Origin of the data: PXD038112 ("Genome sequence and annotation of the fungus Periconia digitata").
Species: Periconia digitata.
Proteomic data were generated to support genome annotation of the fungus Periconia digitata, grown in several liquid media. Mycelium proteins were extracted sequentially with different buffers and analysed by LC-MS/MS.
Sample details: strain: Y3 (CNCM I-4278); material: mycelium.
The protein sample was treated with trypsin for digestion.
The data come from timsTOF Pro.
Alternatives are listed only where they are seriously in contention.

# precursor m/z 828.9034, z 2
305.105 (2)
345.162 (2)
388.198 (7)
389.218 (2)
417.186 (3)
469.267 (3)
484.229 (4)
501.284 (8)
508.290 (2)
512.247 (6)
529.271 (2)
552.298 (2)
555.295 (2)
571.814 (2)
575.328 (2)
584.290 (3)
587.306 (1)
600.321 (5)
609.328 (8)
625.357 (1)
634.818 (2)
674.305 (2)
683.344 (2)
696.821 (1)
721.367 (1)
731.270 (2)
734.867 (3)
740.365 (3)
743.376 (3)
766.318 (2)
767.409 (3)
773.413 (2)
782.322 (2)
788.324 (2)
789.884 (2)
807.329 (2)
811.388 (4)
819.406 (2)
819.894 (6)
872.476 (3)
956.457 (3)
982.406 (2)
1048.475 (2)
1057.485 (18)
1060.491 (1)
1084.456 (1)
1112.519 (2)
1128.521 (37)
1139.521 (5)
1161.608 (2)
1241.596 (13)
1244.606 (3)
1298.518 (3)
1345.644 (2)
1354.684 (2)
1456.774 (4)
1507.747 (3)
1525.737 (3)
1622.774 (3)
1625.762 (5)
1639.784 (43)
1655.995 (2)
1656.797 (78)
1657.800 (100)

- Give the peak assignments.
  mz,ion
552.298,y4
609.328,y5
740.365,y6
956.457,y8
1057.485,y9
1128.521,y10
1241.596,y11
1354.684,y12
734.867,y13++
1525.737,y14
529.271,b5
600.321,b6
1048.475,b10
1507.747,y14-H2O
512.247,b5-NH3
683.344,b7-H2O
501.284,a5
819.894,parent-H2O++
1656.797,parent
1657.800,parent isotope

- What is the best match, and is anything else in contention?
  MGNLLATESMGYIEK
Confidence: very high

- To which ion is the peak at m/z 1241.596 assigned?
  The peak at m/z 1241.596 comes from y11, that is, the last 11 residues (LATESMGYIEK), charge 1+.

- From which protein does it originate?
  sterol 3beta-glucosyltransferase (PDIGIT_LOCUS8038, A0A9W4UIL3), residues 719 to 733.

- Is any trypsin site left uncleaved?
  No missed sites.